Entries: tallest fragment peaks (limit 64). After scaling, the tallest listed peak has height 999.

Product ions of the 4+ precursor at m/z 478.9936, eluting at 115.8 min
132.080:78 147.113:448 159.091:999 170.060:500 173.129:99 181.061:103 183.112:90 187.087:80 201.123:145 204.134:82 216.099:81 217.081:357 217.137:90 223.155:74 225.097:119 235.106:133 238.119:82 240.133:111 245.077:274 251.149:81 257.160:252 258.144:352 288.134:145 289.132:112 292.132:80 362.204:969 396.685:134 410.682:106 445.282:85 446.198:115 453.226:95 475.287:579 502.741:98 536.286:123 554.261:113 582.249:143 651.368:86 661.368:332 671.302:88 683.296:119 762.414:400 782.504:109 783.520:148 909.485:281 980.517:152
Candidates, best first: {"IDESHITHAFTWLSQK": "very high, 99%"}
Mods: none
Formula: C87H129N23O26
Precursor error: -1.4 ppm
Explained intensity: 69%
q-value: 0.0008
Observed mass: 1911.945 Da
Order not fixed by the main ion series: I1-H5, I6-H8, S14-Q15
Fragment annotation: 147.113 is y(1); 159.091 is Imm-W; 201.123 is a(2); 216.099 is internal SQ; 217.081 is internal ES; 223.155 is internal HI-CO; 225.097 is internal SH; 245.077 is internal DE; 251.149 is internal HI; 257.160 is y(2)-H2O; 258.144 is y(2)-NH3; 288.134 is internal TW; 362.204 is y(3); 475.287 is y(4); 502.741 is b(9)²⁺; 554.261 is a(5); 582.249 is b(5); 661.368 is y(5); 762.414 is y(6); 909.485 is y(7); 980.517 is y(8)

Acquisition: Digestion enzyme: trypsin. What were the spectra measured on? Q Exactive Plus.